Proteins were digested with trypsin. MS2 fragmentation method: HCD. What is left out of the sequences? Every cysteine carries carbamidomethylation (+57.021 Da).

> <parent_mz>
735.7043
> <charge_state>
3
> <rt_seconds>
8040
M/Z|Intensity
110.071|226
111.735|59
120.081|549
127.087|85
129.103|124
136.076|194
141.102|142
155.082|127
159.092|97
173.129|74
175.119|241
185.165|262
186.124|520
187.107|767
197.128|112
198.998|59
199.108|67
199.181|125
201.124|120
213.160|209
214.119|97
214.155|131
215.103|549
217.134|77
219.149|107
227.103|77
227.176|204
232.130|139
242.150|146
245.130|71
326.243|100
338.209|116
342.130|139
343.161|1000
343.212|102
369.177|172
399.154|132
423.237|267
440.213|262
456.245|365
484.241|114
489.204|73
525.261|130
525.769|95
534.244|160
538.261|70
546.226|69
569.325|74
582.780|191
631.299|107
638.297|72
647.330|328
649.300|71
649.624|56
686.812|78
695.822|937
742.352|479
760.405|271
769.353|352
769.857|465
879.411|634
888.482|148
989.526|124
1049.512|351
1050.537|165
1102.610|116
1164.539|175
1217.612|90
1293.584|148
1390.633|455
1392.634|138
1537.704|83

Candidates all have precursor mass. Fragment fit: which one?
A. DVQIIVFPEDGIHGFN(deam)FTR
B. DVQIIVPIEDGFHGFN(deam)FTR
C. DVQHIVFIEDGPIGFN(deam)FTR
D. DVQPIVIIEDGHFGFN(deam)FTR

Result: A, DVQIIVFPEDGIHGFN(deam)FTR.

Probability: 99%
Ion assignments:
110.071  imm(H)
120.081  imm(F)
175.119  y1
185.165  int. IV-CO
187.107  a2
199.108  int. PE-CO
199.181  int. II-CO
213.160  int. IV
214.155  int. QI-CO
215.103  b2
217.134  int. FP-CO
227.103  int. PE
227.176  int. II
242.150  int. QI
245.130  int. FP
326.243  int. IIV
342.130  int. PED
343.161  b3
399.154  int. PEDG
423.237  y3
440.213  y7++
456.245  b4
525.261  y9++
538.261  y4
569.325  b5
582.780  y10++
638.297  y11-H2O++
686.812  y12-H2O++
695.822  y12++
742.352  y6
769.353  y13++
769.857  y13++ 13C
879.411  y7
1049.512  y9
1164.539  y10
1293.584  y11
1390.633  y12
1537.704  y13